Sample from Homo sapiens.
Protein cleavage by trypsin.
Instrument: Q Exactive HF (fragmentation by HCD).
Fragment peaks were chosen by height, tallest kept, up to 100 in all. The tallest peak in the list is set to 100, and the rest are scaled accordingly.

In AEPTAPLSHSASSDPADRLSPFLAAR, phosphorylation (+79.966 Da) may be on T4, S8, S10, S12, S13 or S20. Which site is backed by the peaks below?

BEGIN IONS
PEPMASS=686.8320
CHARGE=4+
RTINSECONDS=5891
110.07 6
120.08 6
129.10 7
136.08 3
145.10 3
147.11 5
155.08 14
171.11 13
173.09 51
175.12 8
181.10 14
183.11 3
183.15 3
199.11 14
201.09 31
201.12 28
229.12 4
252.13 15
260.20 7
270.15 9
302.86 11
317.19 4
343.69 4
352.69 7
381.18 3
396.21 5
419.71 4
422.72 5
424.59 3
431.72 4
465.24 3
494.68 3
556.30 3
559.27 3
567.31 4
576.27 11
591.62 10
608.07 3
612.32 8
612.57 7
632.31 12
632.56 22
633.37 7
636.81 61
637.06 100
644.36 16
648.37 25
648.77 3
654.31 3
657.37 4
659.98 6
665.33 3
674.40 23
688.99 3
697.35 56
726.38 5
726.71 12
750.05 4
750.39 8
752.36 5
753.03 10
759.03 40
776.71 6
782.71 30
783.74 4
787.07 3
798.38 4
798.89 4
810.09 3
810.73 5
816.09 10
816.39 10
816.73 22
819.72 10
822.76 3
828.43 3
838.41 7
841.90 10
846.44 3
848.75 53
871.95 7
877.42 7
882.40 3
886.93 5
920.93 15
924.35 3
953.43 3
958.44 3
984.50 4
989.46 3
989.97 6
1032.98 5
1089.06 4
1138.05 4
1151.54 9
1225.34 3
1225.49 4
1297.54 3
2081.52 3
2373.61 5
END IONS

The modification resides on S20; written in full, AEPTAPLSHSASSDPADRLS[Phospho]PFLAAR. The evidence from y12 3+ at 465.24 and y12 2+ at 697.35 fits S20 and not S13. Agreement with y12 3+ at 465.24, y12 2+ at 697.35 and y14 2+ at 798.38 is found for S20 but not for S12. S20 fits y12 2+ at 697.35, y15 2+ at 841.90 and y16 2+ at 877.42; the alternative, S10, fails to.

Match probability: 0.99
Explained peaks:
110.07 immonium H
120.08 immonium F
171.11 internal-PT-CO
173.09 a2
175.12 y1
181.10 internal-PT-H2O
183.11 internal-LS-H2O
199.11 internal-PT
201.09 b2
201.12 internal-LS
270.15 a3
317.19 y3
381.18 b4-H2O
465.24 y12 3+
567.31 internal-PTAPLS
636.81 y24 4+
637.06 y24 4+ 13C
648.37 y12-H3PO4 2+
657.37 y6-NH3
659.98 y18 3+
674.40 y6
688.99 y19 3+
697.35 y12 2+
759.03 y21 3+
782.71 y22 3+
798.38 y14 2+
798.89 y14 2+ 13C
816.39 y23 3+
816.73 y23 3+ 13C
828.43 y16-H3PO4 2+
841.90 y15 2+
848.75 y24 3+
871.95 y17-H3PO4 2+
877.42 y16 2+
920.93 y17 2+
989.46 y18 2+
989.97 y18 2+ 13C
1032.98 y19 2+
1089.06 y21-H3PO4 2+
1138.05 y21 2+